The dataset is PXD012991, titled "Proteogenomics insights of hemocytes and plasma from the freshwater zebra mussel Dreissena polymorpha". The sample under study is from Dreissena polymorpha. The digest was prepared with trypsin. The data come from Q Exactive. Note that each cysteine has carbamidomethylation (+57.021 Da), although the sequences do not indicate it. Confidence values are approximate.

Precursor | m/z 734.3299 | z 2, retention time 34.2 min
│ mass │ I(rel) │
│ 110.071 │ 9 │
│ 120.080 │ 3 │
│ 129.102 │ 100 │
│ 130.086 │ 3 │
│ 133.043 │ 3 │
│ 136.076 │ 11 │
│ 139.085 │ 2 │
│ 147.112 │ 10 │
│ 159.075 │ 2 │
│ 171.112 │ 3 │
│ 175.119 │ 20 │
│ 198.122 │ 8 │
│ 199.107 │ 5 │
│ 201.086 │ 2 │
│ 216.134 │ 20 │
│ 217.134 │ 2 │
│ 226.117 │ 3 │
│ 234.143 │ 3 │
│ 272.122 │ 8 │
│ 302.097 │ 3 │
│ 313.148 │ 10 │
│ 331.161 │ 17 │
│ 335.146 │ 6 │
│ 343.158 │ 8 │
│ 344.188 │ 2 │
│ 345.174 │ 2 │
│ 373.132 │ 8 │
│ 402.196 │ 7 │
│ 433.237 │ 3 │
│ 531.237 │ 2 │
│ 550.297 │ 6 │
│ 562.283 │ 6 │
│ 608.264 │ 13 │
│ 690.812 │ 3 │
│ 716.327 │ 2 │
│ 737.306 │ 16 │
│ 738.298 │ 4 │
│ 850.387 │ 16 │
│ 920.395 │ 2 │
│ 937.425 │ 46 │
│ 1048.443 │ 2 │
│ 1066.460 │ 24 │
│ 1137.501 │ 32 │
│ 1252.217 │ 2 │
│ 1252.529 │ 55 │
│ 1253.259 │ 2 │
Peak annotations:
- 175.119: y1 +R
- 335.146: y2 +C
- 608.264: y4 +CL
- 737.306: y5 +E
- 850.387: y6 +L
- 937.425: y7 +S
- 1066.460: y8 +E
- 1137.501: y9 +A
- 1252.529: y10 +D
- 690.812: y11^2 +K
- 216.134: b2 +SK
- 331.161: b3 +D
- 402.196: b4 +A
- 531.237: b5 +E
- 920.395: y7-17
- 1048.443: y8-18
- 198.122: b2-18
- 199.107: b2-17
- 313.148: b3-18
- 201.086: int AE
- 133.043: C(cam) immonium
Call: SKDAESLECLCR
How sure: 99%
Modifications: only the fixed ones
Formula: C57H98N18O23S2
Monoisotopic mass: 1466.6494 Da
Mass error: -2.8 ppm
Backbone bonds with an ion: 10 of 11
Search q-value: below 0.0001
Protein match: Uncharacterized protein (DPMN_123942, A0A9D4JS11)
Protein's organism: Dreissena polymorpha
Residues the ladder does not order: C9-L10